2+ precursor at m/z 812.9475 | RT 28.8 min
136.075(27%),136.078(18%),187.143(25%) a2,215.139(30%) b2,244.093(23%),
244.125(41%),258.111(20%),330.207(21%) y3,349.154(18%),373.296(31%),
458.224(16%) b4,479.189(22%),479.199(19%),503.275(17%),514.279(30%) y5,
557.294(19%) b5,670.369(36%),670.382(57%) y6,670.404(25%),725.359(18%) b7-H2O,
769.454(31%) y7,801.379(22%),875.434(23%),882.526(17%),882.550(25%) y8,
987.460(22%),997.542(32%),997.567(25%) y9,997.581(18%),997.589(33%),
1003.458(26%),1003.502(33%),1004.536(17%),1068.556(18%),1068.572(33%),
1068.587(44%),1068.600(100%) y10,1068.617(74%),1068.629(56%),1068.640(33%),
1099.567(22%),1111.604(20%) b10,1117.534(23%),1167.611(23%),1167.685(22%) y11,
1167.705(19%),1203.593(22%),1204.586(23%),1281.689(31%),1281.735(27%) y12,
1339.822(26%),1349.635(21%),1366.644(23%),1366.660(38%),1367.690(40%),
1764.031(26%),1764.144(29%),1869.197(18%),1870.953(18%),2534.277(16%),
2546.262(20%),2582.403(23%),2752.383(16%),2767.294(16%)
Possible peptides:
1. TLENVADLVRPSPLT (confidence 99%)
Calculated monoisotopic mass: 1623.8832 Da
Matched intensity: 27%
Cleavages seen: 10 of 14
Observed mass: 1623.880 Da
Order not fixed by the main ion series: T1-L2, P11-S12, P13-T15

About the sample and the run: The sample material stems from Homo sapiens. Peptides analyzed as is, no protease digest. Tandem mass spectra were obtained on TripleTOF 5600.